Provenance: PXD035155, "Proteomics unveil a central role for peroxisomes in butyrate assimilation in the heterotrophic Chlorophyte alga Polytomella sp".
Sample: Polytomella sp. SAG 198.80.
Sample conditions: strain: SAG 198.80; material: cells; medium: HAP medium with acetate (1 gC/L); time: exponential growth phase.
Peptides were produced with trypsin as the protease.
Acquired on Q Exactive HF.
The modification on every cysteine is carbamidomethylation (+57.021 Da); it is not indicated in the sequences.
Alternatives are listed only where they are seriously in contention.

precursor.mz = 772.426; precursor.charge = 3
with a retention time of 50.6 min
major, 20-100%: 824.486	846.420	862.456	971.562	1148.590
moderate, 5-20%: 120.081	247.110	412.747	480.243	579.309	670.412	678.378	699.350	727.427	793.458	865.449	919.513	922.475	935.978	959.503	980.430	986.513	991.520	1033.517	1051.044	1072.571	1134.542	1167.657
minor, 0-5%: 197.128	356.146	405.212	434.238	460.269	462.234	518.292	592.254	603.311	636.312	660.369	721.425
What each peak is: 670.412: y6 | 727.427: y7 | 824.486: y8 | 412.747: y8++ | 971.562: y9 | 1167.657: y11 | 405.212: b4 | 518.292: b5 | 793.458: b7 | 1148.590: b10 | 197.128: int(PV) | 356.146: int(PEE) | 480.243: int(PGPVE) | 579.309: int(PGPVEV) | 120.081: imm F
Ranked matches: {"GTVFIKFPEEPVFPGPVEVVK": "90%"}
Modified residues: none | Elemental formula: C113H171N23O29 | Theoretical neutral mass: 2314.2613 Da | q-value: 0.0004 | Neutral mass: 2314.256 Da | Order not shown by the fragments: G1-F4, K6-F7, P8-E10, P11-V12, P16-K21